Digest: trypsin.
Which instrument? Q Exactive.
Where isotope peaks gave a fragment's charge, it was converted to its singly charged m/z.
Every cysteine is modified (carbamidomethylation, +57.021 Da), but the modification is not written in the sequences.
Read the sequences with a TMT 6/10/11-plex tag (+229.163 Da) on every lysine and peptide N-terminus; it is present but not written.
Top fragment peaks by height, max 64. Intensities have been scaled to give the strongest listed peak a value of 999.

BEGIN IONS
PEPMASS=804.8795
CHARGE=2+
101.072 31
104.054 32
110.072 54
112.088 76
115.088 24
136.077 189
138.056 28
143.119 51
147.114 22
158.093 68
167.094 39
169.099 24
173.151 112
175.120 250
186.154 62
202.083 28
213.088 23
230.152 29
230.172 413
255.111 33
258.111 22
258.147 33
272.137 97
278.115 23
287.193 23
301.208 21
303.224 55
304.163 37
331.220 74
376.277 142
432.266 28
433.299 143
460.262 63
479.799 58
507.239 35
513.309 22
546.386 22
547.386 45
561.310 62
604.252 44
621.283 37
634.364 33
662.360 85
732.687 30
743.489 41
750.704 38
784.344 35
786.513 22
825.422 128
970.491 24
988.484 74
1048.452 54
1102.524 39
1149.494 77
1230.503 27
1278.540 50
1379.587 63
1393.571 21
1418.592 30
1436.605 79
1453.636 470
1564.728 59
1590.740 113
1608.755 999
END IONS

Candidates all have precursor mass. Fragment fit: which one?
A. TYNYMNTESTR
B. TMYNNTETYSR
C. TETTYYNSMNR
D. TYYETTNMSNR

(C)

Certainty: high, 99%
Fragment annotation: [(104.05, "M immonium"), (112.09, "R-NH3 immonium"), (136.08, "Y immonium"), (158.09, "y1-NH3"), (175.12, "y1"), (230.17, "whole tag"), (272.14, "y2-NH3"), (303.22, "a1"), (331.22, "b1"), (432.27, "a2"), (460.26, "b2"), (507.24, "y4"), (561.31, "b3"), (604.25, "y5-NH3"), (621.28, "y5"), (634.36, "a4"), (662.36, "b4"), (784.34, "y6"), (825.42, "b5"), (970.49, "b6-H2O"), (988.48, "b6"), (1048.45, "y8"), (1102.52, "b7"), (1149.49, "y9"), (1278.54, "y10"), (1608.76, "p")]